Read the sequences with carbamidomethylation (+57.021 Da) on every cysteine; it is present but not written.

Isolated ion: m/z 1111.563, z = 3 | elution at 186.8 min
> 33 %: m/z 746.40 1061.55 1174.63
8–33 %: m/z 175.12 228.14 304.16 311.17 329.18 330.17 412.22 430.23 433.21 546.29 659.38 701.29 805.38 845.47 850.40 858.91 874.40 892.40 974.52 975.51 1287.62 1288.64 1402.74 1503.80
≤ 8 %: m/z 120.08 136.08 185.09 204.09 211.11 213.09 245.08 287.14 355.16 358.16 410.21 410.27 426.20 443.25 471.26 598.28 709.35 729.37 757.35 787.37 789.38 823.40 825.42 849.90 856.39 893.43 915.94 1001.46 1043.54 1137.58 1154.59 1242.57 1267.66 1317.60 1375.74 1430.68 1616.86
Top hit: VQTTPDYSPQEALTNAITDLISEVSLLEER (secure, 99%)
Modifications: none; Formula: C144H234N36O54; Share of listed intensity explained: 74%; Bond coverage: 19 of 29; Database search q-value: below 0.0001; Stretches of unproven order: V1-Q2, P5-Y7, P9-A12, T14-I17, D19-L20
Fragment assignments:
ion	m/z
y9	1061.55
y6	746.40
y10	1174.63
y4	546.29
b4-H2O	412.22
y3	433.21
y7	845.47
y13	1503.80
b2	228.14
y8	974.52
y2	304.16
y5	659.38
b7	805.38
b4	430.23
y12	1402.74
y1	175.12
b8	892.40
b3	329.18
internal ITD	330.17
b3-H2O	311.17
b8-H2O	874.40
y2-NH3	287.14
b12	1317.60
b13	1430.68
b7-H2O	787.37
internal PQEA	426.20
y9-H2O	1043.54
internal SP	185.09
internal PQE	355.16
immonium Y	136.08
b2-NH3	211.11
internal PD	213.09
internal ITDL	443.25

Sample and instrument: Sample origin: Dreissena rostriformis bugensis. The sample: material: digestive gland. The sample was digested using trypsin. What were the spectra measured on? Q Exactive HF-X.